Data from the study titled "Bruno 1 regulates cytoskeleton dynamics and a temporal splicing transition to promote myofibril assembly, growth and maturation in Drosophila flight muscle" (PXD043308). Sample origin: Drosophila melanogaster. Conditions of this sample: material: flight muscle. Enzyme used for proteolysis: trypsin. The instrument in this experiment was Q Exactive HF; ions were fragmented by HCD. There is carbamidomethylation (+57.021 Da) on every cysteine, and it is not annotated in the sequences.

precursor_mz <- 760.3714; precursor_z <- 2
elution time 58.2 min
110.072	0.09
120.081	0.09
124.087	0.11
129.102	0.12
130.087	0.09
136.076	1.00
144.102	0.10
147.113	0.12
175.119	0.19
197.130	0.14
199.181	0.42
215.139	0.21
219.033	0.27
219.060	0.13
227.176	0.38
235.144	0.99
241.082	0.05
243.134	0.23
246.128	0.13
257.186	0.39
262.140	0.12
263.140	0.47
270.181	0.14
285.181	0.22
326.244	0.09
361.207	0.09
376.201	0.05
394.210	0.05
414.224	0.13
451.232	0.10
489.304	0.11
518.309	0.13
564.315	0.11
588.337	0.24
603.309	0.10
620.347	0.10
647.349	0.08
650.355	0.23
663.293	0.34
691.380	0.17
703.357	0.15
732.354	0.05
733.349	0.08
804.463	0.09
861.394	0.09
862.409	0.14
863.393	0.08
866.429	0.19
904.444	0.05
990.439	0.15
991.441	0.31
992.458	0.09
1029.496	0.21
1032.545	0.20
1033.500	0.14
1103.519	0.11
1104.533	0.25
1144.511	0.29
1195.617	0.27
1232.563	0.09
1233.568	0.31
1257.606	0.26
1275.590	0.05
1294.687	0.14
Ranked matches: {"YVIDYYDGGLVDK": "secure"}
Modifications: none | Calculated monoisotopic mass: 1518.7242 Da | Precursor error: +2.6 ppm | Explained intensity: 37% | Backbone bonds with an ion: 9 of 12 | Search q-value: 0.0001
Marked peaks: 129.10 (y1-H2O+) | 130.09 (y1-NH3+) | 136.08 (imm. Y) | 147.11 (y1+) | 235.14 (a2+) | 262.14 (y2+) | 263.14 (b2+) | 270.18 (internal GLV) | 361.21 (y3+) | 588.34 (y6+) | 703.36 (y7+) | 866.43 (y8+) | 1029.50 (y9+) | 1144.51 (y10+) | 1257.61 (y11+)
Likely also present: LIVYNNLAMTQIK, charge 2, m/z 760.93; its peaks: 227.18 (b2+) | 326.24 (b3+) | 489.30 (b4+) | 620.35 (y5+) | 691.38 (y6+) | 804.46 (y7+) | 1195.62 (y10+) | 1294.69 (y11+)